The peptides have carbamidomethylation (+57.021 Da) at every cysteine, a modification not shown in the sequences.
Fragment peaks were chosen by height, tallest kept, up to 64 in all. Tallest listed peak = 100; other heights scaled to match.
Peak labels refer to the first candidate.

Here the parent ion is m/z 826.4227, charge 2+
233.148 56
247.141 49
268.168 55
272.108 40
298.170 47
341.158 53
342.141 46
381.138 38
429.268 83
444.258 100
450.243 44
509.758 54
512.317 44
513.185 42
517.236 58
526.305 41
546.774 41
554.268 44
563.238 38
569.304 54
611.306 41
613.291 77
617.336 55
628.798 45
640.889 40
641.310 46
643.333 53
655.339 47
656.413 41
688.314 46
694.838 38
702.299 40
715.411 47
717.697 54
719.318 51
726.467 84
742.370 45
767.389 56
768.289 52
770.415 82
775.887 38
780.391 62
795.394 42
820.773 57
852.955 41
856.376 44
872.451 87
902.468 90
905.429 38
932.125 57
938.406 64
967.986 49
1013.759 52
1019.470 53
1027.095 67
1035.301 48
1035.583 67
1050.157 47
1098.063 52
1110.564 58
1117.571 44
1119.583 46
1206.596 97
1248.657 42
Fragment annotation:
y2: 233.15
y4: 429.27
y6: 617.34
y7: 780.39
b8: 872.45
b3-H2O: 341.16
Likeliest peptide: WTAISALEYGMPVTL
Probability correct: 0.75
Observed mass: 1650.831 Da

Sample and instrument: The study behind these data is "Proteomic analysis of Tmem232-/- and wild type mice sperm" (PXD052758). The sample comes from Mus musculus. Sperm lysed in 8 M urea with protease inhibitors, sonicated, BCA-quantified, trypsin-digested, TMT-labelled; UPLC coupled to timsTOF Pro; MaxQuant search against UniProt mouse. Sample details: material: sperm from caudal epididymis; time: 8 weeks old; multiplexed genotypes: Tmem232 knockout and wild type. Proteolysis: trypsin. Run on timsTOF Pro. Fragments with a clear isotope pattern were recalculated as singly charged ions.